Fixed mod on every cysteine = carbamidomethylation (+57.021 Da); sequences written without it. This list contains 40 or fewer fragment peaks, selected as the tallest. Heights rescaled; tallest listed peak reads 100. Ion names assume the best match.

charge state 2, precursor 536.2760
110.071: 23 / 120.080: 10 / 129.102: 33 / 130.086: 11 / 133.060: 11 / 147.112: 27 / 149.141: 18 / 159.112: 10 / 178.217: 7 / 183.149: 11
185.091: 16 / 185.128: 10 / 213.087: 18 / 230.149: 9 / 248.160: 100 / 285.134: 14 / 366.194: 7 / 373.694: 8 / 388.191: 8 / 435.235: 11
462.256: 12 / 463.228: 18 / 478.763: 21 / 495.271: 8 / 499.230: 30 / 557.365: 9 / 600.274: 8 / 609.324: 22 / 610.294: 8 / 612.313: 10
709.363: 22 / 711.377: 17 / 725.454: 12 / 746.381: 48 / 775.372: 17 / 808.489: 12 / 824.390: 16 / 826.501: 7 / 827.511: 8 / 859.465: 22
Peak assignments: y2 at 248.160, y6 at 746.381, y1-H2O at 129.102, internal HFVD at 499.230, y1 at 147.112, immonium H at 110.071, y5 at 609.324, b6 at 709.363, y7 at 859.465, y8++ at 478.763, b2 at 213.087, b4 at 463.228, b7 at 824.390, a2 at 185.091, internal HF at 285.134, y4 at 462.256, a4 at 435.235, y1-NH3 at 130.086, immonium F at 120.080, y2-H2O at 230.149, b5 at 610.294, y6++ at 373.694, internal PLHF at 495.271
Putative IDs:
1. DPLHFVDTK (99%)
Modified residues: none
Elemental formula: C49H74N12O15
Share of listed intensity explained: 74%
Cleavages seen: 8 of 8
Protein: Acetyl-coenzyme A carboxylase carboxyl transferase subunit beta (accD, A5FJY2)
Residues: 82-90
Neutral mass: 1070.537 Da
Residues whose order the peaks leave open: none

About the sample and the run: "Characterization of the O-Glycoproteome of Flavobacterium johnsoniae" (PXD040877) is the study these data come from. Species of origin: Flavobacterium johnsoniae UW101. Proteins were proteolysed with trypsin. Instrument: Orbitrap Fusion Lumos.